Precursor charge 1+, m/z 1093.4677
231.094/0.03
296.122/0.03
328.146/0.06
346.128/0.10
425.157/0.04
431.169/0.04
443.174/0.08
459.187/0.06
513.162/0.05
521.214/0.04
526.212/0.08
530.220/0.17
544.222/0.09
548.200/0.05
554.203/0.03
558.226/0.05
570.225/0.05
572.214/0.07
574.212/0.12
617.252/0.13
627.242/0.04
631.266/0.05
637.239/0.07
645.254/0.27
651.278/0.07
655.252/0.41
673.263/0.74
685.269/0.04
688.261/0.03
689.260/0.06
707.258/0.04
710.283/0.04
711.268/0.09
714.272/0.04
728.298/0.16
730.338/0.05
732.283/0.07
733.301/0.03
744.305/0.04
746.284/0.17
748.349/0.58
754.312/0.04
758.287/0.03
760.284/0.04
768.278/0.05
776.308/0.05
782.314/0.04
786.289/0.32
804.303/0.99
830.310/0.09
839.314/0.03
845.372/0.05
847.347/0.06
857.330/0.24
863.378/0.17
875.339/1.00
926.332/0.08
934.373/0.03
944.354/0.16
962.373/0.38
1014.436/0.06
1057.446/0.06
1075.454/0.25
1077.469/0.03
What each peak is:
748.349	y(7)
863.378	y(8)
231.094	b(2)
443.174	b(4)
544.222	b(5)
673.263	b(6)
804.303	b(7)
875.339	b(8)
962.373	b(9)
730.338	y(7)-H2O
845.372	y(8)-H2O
526.212	b(5)-H2O
655.252	b(6)-H2O
786.289	b(7)-H2O
857.330	b(8)-H2O
944.354	b(9)-H2O
776.308	a(7)
847.347	a(8)
934.373	a(9)
1075.454	parent-H2O
328.146	internal-PTE
459.187	internal-PTEM
530.220	internal-PTEMA
617.252	internal-PTEMAS
Matches: {"TEDPTEMASL": "near certain, 99%"}
PTMs: none
Elemental formula: C44H72N10O20S
Monoisotopic mass: 1092.4645 Da
Bonds covered: 8 of 9
From protein: Protein FAM174C (FAM174C, Q9BVV8)
Position in protein: 109-118

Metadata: Sample origin: Homo sapiens. Sample details: material: pleural effusion cells; clinical group: epithelioid malignant pleural mesothelioma; extract: HLA class I peptides (W6/32 immunoprecipitation). The samples were not digested with a protease. The peptides were measured on Bruker Daltonics timsTOF series.